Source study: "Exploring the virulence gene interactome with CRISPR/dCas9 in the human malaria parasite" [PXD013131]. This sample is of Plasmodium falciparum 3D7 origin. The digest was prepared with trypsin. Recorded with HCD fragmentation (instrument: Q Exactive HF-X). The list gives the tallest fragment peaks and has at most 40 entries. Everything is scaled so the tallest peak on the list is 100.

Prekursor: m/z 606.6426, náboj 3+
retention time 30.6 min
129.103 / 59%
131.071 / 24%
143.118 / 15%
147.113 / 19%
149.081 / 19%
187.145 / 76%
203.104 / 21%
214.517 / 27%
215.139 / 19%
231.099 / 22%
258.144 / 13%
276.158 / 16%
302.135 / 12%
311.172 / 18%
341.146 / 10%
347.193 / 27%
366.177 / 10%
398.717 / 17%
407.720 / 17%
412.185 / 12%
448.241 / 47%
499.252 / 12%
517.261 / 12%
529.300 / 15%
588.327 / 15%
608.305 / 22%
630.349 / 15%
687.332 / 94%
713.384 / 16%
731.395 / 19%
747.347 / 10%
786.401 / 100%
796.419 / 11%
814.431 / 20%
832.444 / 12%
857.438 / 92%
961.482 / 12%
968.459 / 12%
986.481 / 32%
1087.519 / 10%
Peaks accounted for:
y1 +K 147.11
y2 +E 276.16
y3 +A 347.19
y4 +T 448.24
y7 +D(-h2o)AA 687.33
y8 +V 786.40
y9 +A 857.44
y10 +E 986.48
b2 +TL 215.14
b5 +KGE 529.30
b6 +T 630.35
b7 +T 731.40
b8 +T 832.44
b9 +E 961.48
y1-H2O 129.10
y2-H2O 258.14
b7-H2O 713.38
b8-H2O 814.43
b8-H2O++ 407.72
a2 187.15
internal-TT 203.10
internal-ET 231.10
internal-TEA 302.14
internal-D(-h2o)AAT 341.15
Peptide: TLKGETTTEAVD(-h2o)AATAEK (85%) or anything else (15%)
Chemical formula: C76H128N20O31
Calculated mass: 1816.9054 Da
Precursor error: +0.3 ppm
Explained intensity: 76%
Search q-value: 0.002
Protein's organism: Streptococcus sp.
Stretches of unproven order: T1-L2, K3-E5, D12-A14